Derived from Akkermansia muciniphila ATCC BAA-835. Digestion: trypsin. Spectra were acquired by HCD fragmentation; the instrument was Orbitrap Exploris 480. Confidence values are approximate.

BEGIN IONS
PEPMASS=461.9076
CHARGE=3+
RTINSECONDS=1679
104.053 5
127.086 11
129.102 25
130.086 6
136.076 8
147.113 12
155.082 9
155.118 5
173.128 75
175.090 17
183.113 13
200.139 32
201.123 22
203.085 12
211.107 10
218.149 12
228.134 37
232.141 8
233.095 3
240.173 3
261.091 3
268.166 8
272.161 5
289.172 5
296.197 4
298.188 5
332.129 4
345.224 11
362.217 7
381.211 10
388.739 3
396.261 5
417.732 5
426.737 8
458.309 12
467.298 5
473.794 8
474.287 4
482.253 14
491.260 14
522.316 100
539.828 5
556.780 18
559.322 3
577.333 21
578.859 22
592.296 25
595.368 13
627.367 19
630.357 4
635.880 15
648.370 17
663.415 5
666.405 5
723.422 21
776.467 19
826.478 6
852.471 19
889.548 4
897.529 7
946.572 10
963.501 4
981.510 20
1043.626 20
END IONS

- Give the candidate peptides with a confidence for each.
  - SLAMEEGAHLLGR	high

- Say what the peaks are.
  y2 232.141 | y3 345.224 | y4 458.309 | y5 595.368 | y5++ 298.188 | y6 666.405 | y7 723.422 | y7++ 362.217 | y8 852.471 | y8++ 426.737 | y9 981.510 | y9++ 491.260 | y10++ 556.780 | y11++ 592.296 | b2 201.123 | b3 272.161 | y8-H2O++ 417.732 | y9-H2O 963.501 | y9-H2O++ 482.253 | b2-H2O 183.113 | a2 173.128 | internal AME 332.129 | imm M 104.053

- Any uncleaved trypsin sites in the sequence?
  No missed cleavages.

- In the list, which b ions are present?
  b2 and b3.

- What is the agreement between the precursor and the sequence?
  Calc. m/z 461.9065, error +2.4 ppm.